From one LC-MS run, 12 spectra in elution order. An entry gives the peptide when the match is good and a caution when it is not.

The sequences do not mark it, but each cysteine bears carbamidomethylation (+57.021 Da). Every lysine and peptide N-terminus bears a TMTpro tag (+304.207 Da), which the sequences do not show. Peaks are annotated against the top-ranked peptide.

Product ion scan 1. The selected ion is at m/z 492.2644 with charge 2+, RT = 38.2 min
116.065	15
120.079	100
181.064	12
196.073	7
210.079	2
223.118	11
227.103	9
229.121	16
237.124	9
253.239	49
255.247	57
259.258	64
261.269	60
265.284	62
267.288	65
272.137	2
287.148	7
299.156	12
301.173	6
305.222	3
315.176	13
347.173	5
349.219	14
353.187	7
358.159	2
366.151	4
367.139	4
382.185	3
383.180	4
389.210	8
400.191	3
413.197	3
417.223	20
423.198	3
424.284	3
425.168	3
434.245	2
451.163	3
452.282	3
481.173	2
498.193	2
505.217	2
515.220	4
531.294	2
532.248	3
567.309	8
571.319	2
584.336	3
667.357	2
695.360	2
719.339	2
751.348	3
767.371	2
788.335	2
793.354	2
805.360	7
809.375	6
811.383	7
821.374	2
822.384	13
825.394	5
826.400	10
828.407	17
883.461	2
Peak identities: no assignments
Peptide: unassigned

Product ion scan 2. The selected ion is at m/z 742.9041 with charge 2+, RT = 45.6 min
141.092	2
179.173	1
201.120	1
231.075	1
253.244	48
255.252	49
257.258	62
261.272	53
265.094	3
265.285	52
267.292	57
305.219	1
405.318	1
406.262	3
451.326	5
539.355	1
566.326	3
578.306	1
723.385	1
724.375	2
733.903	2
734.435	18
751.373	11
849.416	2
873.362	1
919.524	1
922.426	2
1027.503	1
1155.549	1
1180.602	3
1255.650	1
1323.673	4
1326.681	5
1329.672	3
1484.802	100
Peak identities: {"b1": 406.26, "y1": 451.33, "precursor-H2O²⁺": 733.90, "y4": 734.44, "b4": 751.37, "y6": 919.52, "precursor": 1484.80}
Peptide: TCGQPADK (0.55)

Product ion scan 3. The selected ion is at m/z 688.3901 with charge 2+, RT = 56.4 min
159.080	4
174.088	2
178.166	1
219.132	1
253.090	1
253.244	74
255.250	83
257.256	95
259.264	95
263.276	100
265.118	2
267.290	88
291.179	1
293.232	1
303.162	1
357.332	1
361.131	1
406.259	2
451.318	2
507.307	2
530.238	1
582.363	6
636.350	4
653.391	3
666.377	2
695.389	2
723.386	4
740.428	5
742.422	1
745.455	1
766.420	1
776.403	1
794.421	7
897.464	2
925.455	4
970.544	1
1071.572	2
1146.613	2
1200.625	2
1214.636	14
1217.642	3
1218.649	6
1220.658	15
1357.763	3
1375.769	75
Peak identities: {"b1": 406.26, "y1": 451.32, "b2": 507.31, "y2": 582.36, "b3": 636.35, "y3": 653.39, "a4": 695.39, "b4": 723.39, "y4": 740.43, "a5": 766.42, "b5-H2O": 776.40, "b5": 794.42, "a6": 897.46, "b6": 925.46, "precursor": 1375.77}
Peptide: TTESAMK (0.85)

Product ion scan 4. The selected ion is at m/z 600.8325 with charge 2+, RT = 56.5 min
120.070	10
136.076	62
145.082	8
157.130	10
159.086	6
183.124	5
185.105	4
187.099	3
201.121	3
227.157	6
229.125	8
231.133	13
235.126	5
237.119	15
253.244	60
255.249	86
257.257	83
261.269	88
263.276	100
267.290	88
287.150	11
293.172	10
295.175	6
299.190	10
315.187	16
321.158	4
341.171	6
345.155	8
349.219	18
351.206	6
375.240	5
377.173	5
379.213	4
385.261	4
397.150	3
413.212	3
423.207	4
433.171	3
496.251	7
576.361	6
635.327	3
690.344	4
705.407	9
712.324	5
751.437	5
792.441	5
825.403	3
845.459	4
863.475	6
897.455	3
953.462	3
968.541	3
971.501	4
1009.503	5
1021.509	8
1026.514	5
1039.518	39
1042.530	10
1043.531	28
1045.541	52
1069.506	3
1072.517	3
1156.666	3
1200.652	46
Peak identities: {"imm Y": 136.08, "y2-NH3": 321.16, "y7²⁺": 413.21, "y4": 496.25, "b3": 576.36, "b4": 705.41, "y6": 712.32, "b5": 792.44, "y7": 825.40, "b6-H2O": 845.46, "b6": 863.48, "precursor": 1200.65}
Peptide: AISESAYR (0.80)

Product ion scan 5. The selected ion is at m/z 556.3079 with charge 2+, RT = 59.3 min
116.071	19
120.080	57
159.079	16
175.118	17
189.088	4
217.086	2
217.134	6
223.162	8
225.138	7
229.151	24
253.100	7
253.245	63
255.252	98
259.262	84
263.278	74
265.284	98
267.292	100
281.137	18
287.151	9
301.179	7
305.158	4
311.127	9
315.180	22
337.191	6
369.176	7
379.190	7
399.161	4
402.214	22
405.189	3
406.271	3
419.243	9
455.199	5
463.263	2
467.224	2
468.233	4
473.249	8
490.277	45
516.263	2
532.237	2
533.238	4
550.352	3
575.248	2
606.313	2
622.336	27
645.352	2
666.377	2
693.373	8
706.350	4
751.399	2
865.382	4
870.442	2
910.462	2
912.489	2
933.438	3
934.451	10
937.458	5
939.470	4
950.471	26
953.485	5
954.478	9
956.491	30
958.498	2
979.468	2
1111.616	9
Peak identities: {"imm F": 120.08, "y1": 175.12, "y2-NH3": 305.16, "y3-NH3": 402.21, "y3": 419.24, "y4-NH3": 473.25, "y4": 490.28, "b3": 622.34, "b4": 693.37, "y6": 706.35}
Peptide: TTDAPFR (0.95)

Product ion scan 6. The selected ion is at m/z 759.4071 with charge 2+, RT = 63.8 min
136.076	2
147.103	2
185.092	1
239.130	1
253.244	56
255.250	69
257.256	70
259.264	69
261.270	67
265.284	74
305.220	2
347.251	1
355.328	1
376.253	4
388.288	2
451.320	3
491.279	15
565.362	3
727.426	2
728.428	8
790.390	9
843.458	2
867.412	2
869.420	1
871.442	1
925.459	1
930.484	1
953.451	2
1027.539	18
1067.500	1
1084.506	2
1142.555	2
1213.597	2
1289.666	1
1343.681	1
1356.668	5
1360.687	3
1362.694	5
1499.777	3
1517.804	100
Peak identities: {"imm Y": 136.08, "b1": 376.25, "y1": 451.32, "b2": 491.28, "y2": 565.36, "y3": 728.43, "b5": 790.39, "y4": 843.46, "a6": 925.46, "y5": 930.48, "b6": 953.45, "y6": 1027.54, "b7": 1067.50, "y7": 1142.56, "precursor": 1517.80}
Peptide: ADPSDYNK (0.90)

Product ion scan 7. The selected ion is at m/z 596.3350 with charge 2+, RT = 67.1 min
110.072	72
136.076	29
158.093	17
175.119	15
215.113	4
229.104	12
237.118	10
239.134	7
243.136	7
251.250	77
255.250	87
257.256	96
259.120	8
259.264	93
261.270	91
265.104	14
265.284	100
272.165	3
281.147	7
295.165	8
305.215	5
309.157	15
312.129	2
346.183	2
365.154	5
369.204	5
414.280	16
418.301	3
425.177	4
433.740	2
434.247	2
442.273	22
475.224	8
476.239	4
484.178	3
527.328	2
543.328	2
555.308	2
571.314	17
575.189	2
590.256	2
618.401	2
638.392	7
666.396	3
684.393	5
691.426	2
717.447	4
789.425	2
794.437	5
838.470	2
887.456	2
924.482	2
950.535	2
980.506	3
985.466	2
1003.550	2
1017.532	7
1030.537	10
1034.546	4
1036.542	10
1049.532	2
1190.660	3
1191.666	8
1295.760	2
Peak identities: {"y1-NH3": 158.09, "y1": 175.12, "y2-NH3": 215.11, "tag ion": 305.22, "y3": 346.18, "b1": 418.30, "y4": 475.22, "y5": 590.26, "b4": 717.45, "precursor": 1191.67}
Peptide: LLADENGR (0.75)

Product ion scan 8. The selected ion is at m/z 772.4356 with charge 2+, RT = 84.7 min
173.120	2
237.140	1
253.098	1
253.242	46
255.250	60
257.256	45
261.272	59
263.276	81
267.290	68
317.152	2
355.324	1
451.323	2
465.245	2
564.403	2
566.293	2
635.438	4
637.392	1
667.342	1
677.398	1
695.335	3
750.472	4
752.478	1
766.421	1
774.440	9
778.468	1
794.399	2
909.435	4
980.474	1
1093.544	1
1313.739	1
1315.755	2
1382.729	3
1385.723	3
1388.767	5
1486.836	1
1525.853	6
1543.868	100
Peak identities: {"y1": 451.32, "y2": 564.40, "b2": 566.29, "y3": 635.44, "a3": 667.34, "b3": 695.34, "y4": 750.47, "b4": 794.40, "b5": 909.44, "b6": 980.47, "b7": 1093.54, "precursor": 1543.87}
Peptide: TCEVDALK (0.85)

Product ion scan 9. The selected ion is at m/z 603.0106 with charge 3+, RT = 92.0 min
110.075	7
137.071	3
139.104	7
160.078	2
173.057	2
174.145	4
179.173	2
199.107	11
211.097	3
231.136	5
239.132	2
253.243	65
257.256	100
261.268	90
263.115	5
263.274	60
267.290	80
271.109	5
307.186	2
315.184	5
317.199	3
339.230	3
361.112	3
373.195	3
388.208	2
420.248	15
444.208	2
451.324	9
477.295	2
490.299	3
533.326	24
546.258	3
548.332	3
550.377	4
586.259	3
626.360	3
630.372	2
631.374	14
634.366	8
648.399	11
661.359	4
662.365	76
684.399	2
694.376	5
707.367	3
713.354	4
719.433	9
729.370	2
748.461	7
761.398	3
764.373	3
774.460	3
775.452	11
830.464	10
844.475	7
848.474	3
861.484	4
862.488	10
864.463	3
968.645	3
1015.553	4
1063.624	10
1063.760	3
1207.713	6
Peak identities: {"b1": 420.25, "y1": 451.32, "b2": 533.33, "y3-NH3": 631.37, "a3": 634.37, "y3": 648.40, "b3": 662.37, "y4": 719.43, "b4": 775.45, "y5-H2O": 830.46, "b5-H2O": 844.48, "y5": 848.47, "b5": 862.49, "y7-NH3": 1015.55}
Peptide: DIELSPEAQS(-18.01)K (0.90)

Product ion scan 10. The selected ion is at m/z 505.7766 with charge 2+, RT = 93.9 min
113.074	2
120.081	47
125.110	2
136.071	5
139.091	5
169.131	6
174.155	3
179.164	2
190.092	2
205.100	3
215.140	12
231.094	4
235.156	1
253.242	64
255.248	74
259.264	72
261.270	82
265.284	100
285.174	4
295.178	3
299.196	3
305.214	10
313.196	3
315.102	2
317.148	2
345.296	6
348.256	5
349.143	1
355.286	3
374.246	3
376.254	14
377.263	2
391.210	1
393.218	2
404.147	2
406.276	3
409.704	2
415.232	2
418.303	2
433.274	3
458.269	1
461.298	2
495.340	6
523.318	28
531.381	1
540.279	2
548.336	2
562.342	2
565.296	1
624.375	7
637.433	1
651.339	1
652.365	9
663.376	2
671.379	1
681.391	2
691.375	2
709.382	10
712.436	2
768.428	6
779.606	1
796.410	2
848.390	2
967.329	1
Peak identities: {"imm F": 120.08, "y2": 215.14, "tag ion": 305.21, "a1": 348.26, "b1": 376.25, "b2": 523.32, "a3": 624.38, "b3": 652.37, "a4": 681.39, "b4-H2O": 691.38, "b4": 709.38, "b5": 796.41}
Peptide: AFEGSPV (0.30)

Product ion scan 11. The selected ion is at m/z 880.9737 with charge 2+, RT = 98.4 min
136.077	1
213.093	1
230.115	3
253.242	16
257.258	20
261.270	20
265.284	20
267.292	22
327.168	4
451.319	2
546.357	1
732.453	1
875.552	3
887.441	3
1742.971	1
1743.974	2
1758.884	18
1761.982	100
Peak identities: {"y2": 230.12, "y3": 327.17, "b3": 546.36, "b5": 732.45}
Peptide: AAVSVTGNDITTPPN (0.90)

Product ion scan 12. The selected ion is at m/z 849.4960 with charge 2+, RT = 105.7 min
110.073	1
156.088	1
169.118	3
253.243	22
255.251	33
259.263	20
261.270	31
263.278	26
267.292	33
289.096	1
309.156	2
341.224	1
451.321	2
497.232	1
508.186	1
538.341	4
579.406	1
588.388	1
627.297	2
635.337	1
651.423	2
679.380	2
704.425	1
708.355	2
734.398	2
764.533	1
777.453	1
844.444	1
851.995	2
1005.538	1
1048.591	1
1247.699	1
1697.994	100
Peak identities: {"y1": 451.32, "b3": 635.34, "b4": 734.40, "y4": 764.53, "b9": 1247.70}
Peptide: SDQVAEIISK (0.50)

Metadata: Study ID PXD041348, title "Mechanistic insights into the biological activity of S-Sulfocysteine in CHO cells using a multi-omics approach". Sample species: Cricetulus griseus. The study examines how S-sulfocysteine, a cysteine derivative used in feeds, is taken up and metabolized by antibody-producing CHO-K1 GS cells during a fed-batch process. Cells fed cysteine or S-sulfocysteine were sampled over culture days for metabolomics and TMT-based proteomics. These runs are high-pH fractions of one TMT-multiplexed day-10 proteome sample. Sample conditions: run type: fraction series; strain: CHO-K1 GS; material: cells; extract: tryptic peptides, high pH reversed-phase fraction; fraction: fraction 2. For digestion, trypsin was used. The peptides were measured on timsTOF Pro.